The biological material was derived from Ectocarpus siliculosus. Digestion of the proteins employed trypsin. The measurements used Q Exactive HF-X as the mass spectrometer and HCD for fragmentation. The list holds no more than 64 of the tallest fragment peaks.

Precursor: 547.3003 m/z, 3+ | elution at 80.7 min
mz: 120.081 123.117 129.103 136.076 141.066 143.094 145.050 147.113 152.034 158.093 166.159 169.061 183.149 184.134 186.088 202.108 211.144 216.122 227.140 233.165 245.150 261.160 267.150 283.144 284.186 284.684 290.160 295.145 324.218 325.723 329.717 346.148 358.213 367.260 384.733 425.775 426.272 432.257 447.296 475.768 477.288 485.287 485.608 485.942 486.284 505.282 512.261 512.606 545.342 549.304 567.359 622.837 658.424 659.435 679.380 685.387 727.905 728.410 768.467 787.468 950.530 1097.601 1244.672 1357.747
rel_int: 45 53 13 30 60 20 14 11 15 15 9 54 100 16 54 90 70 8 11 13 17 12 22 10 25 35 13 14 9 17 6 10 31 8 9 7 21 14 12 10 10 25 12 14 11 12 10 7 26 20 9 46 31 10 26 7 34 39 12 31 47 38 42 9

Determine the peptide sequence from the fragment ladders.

The precursor, m/z 547.3003 with charge state 3+, has neutral mass 1638.879 Da.

y ions: C-terminus first, starting mass water plus a proton (19.018):
y1 147.113: +128.095 = K
y3 432.257: +285.144 = possibly E + R, or V + W (order not shown)
y4 545.342: +113.085 = L/I
y5 658.424: +113.082 = L/I
y6 787.468: +129.044 = E
y7 950.530: +163.062 = Y
y8 1097.601: +147.071 = F
y9 1244.672: +147.071 = F
y10 1357.747: +113.075 = L/I
Subtracting the last y ion from MH+: 282.14 = an unresolved gap

b ions read from the N-terminal end; the starting point is a proton (1.007):
b2 186.088: +185.081 = possibly A + N, or G + Q (order not shown)
b3 283.144: +97.056 = P

What the steps support is <gap 185.081>PLFFYELL<gap 285.144>K; they leave the rest open. Read L as L or I.

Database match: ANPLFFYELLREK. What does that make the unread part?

Gap 185.081 -> AN (185.080)
Gap 285.144 -> RE (285.144)
Calculated mass 1638.877 Da; observed 1638.879 Da.

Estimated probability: 99%
Fragment ions: F immonium 120.081, y1-H2O 129.103, Y immonium 136.076, y1 147.113, a2 158.093, b2-NH3 169.061, b2 186.088, b3 283.144, y5 2+ 329.717, int(PLF) 358.213, y3 432.257, y7 2+ 475.768, y11 3+ 485.608, y11 3+ iso1 485.942, int(PLFF) 505.282, y4 545.342, y8 2+ 549.304, y9 2+ 622.837, y5 658.424, y10 2+ 679.380, y11 2+ 727.905, y11 2+ iso1 728.410, y6 787.468, y7 950.530, y8 1097.601, y9 1244.672, y10 1357.747